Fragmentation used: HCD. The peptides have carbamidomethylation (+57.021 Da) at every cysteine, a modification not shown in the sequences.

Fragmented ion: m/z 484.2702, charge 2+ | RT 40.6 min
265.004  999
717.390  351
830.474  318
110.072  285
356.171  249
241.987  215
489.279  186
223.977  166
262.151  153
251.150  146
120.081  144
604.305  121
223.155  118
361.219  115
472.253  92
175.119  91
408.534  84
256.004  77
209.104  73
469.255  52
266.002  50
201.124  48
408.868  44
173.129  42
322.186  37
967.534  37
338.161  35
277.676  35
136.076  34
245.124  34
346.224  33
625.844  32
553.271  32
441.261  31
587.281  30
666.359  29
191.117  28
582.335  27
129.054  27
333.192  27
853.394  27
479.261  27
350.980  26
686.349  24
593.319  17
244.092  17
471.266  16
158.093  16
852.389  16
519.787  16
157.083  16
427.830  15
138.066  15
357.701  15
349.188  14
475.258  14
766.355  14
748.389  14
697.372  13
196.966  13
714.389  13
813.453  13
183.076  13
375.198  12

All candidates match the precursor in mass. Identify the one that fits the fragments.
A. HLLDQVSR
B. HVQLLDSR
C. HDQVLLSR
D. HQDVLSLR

Answer: A
Count of matched b and y ions: 9 for A, 3 for B, 3 for C and 2 for D.

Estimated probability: 0.99
Matched peaks: 717.39 (y6) | 830.47 (y7) | 110.07 (Imm-H) | 489.28 (y4) | 262.15 (y2) | 251.15 (b2) | 604.31 (y5) | 223.16 (a2) | 361.22 (y3) | 472.25 (y4-NH3) | 175.12 (y1) | 967.53 (precursor) | 245.12 (y2-NH3) | 346.22 (b3-H2O) | 587.28 (y5-NH3) | 479.26 (b4) | 244.09 (int DQ) | 471.27 (y4-H2O) | 158.09 (y1-NH3) | 813.45 (y7-NH3)